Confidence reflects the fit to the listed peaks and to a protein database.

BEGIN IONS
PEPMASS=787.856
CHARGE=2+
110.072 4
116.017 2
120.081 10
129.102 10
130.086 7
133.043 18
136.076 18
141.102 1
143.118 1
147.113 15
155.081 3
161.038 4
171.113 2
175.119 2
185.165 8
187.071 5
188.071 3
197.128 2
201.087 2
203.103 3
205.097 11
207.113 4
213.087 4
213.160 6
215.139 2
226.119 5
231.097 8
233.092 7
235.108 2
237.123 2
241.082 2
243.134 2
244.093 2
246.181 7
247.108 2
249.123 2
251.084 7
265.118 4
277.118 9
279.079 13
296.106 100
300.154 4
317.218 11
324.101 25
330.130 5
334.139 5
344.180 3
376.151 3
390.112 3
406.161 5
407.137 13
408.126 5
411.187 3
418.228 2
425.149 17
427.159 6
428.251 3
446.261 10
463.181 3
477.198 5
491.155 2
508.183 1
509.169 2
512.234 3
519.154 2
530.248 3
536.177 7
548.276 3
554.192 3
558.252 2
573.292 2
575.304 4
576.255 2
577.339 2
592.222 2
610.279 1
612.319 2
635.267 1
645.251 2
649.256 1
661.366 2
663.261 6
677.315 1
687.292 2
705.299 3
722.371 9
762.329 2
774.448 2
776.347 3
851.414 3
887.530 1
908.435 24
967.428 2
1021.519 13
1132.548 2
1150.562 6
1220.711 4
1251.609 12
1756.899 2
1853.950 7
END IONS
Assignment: C[+57.0215]YTELGEFEEAVK
Est. probability: 0.99
Calculated mass: 1573.6970 Da
Matched intensity: 70%
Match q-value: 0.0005
Organism: Spodoptera frugiperda
Neutral mass: 1573.697 Da
Labelled peaks: y1 (147.113); y2 (246.181); y3 (317.218); y4 (446.261); y5 (575.304); y6 (722.371); y7 (851.414); y8 (908.435); y9 (1021.519); y10 (1150.562); y11 (1251.609); b2 (324.101); b3 (425.149); b4 (554.192); y1-H2O (129.102); y1-NH3 (130.086); y4-H2O (428.251); y10-H2O (1132.548); b3-H2O (407.137); b4-H2O (536.177); a1 (133.043); a2 (296.106); LG-CO internal (143.118); LG internal (171.113); GE internal (187.071); EA internal (201.087); TE-CO internal (203.103); TE-H2O internal (213.087); EL-CO internal (215.139); TE internal (231.097); YT-CO internal (237.123); EL internal (243.134); YT-H2O internal (247.108); EF-CO internal (249.123); YT internal (265.118); EF internal (277.118); ELG internal (300.154); EEA internal (330.130); GEF internal (334.139); TEL internal (344.180); EFE internal (406.161); GEFE internal (463.181); FEEA internal (477.198); F immonium (120.081); Y immonium (136.076)

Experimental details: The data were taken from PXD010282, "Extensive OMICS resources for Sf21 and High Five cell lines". Species in the dataset: Spodoptera frugiperda and Trichoplusia ni. The proteins were cleaved with trypsin. Peaks come from MaxQuant's processed lists, in which most multiply charged fragments are given as 1+.